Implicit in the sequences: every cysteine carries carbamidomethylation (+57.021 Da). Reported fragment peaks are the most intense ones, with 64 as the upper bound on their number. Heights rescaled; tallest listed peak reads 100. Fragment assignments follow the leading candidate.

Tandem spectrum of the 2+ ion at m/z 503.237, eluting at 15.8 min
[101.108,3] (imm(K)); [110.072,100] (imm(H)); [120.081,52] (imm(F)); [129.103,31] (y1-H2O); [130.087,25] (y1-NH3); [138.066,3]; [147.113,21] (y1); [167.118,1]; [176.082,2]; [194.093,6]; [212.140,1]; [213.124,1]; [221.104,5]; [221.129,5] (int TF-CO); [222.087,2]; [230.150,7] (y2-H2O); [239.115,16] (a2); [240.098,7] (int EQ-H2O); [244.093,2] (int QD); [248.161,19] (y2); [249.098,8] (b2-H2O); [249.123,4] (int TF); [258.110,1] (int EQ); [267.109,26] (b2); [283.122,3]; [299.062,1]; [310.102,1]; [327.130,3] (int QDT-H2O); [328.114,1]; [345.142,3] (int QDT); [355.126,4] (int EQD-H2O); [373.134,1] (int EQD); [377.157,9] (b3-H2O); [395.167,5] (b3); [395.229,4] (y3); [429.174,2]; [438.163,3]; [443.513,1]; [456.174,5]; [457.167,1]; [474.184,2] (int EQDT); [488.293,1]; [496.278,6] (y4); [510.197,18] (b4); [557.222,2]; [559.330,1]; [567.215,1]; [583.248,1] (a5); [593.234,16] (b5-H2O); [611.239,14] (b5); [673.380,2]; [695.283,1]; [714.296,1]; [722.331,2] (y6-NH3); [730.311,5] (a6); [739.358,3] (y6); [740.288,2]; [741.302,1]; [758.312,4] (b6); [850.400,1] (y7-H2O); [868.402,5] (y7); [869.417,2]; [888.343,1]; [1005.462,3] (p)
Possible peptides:
1. HEQDTFTK (0.99)
PTMs: none; Elemental formula: C43H64N12O16; Calculated monoisotopic mass: 1004.4563 Da; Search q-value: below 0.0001; Precursor neutral mass: 1004.459 Da; Residues whose order the peaks leave open: none

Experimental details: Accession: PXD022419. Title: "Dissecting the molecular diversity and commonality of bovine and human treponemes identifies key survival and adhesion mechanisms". Sample details: material: cell pellet. The protein sample was treated with trypsin for digestion. Data were collected on Q Exactive.